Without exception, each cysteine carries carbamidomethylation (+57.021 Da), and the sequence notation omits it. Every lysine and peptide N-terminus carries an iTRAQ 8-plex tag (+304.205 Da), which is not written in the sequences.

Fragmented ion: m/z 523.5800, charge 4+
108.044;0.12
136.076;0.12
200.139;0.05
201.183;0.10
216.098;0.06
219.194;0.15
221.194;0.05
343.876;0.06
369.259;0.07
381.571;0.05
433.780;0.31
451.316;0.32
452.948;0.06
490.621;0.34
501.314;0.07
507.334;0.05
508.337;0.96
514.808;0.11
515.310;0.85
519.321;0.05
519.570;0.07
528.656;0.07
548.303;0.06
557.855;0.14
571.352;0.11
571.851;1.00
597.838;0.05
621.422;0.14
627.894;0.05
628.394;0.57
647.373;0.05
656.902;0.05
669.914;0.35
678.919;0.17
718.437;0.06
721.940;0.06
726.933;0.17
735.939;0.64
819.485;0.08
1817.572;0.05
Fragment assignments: {"571.851": "b4++", "508.337": "y2", "515.310": "b3++", "735.939": "b7++", "628.394": "b5++", "669.914": "b6-H2O++", "451.316": "y1", "433.780": "b2++", "678.919": "b6++", "726.933": "b7-H2O++", "621.422": "y3", "136.076": "imm Y", "819.485": "y5-NH3", "369.259": "b1++", "519.570": "precursor-NH3++++ M+1", "216.098": "internal TN", "718.437": "y4-NH3", "519.321": "precursor-NH3++++"}
Interpretation: KEYILTNLGK
Certainty: 0.99
Not ruled out: none
Modified residues: only the fixed ones
Calculated mass: 2090.2868 Da
Mass error: +2.0 ppm
Neutral mass: 2090.291 Da
Order taken from the database: none

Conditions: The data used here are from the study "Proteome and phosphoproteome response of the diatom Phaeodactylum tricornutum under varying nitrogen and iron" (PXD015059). The sample material stems from Phaeodactylum tricornutum. Experimental condition: material: cells; fraction: fraction 2. Measurements were performed with LTQ Orbitrap Velos as the instrument.